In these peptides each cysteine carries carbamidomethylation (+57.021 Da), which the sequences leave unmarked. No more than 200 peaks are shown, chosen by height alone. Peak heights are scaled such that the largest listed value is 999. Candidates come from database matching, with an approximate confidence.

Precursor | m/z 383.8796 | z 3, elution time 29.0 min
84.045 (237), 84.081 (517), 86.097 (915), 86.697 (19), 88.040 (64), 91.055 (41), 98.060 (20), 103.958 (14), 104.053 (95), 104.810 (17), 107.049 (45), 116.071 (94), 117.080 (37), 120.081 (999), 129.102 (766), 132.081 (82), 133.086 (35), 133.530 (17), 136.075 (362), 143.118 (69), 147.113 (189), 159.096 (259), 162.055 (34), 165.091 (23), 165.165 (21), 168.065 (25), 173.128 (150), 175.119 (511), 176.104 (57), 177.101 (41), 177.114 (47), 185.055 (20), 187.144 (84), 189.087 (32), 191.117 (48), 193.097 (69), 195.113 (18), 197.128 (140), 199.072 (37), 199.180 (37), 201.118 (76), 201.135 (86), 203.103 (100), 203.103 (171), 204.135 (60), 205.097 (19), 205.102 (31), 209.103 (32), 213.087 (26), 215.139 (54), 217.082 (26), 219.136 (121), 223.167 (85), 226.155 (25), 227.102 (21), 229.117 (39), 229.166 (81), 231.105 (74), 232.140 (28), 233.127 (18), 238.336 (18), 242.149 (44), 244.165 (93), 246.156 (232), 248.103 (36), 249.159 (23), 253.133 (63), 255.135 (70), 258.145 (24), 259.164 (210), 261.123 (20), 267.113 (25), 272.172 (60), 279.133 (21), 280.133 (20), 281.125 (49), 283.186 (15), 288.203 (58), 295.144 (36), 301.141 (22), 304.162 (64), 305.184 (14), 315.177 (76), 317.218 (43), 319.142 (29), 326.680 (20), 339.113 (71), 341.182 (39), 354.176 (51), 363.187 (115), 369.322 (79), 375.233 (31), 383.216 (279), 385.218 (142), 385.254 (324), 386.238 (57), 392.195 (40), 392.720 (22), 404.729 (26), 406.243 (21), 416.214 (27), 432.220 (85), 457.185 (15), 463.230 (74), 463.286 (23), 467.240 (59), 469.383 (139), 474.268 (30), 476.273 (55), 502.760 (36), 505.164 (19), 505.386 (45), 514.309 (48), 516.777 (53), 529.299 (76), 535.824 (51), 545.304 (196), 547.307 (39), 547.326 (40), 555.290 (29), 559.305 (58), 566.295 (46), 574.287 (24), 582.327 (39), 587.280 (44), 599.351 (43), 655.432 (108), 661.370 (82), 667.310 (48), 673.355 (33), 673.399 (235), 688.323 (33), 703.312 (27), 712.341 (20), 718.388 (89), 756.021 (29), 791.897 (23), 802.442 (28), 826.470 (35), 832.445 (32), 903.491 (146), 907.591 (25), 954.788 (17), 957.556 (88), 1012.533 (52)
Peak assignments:
y1 +R	175.119
y2 +E	304.162
y3 +Q	432.220
y4 +L	545.304
y5 +K	673.399
y6 +E	802.442
y7 +T	903.491
y6-H2O 2+	392.720
y8-H2O 2+	516.777
E-H2O immonium	84.045
K-NH3 immonium	84.081
L/I immonium	86.097
F immonium	120.081
Best match: VFTEKLQER
Confidence: probable
Molecular formula: C51H84N14O16; Theoretical neutral mass: 1148.6190 Da; Error: -1.7 ppm; Share of listed intensity explained: 32%; Bond coverage: 7 of 8; Order not fixed by the main ion series: V1-F2

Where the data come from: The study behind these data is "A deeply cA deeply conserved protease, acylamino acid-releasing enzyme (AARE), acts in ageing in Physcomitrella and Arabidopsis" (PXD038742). Sample conditions: organism: Physcomitrella patens. Digestion enzyme: trypsin. Run on Q Exactive.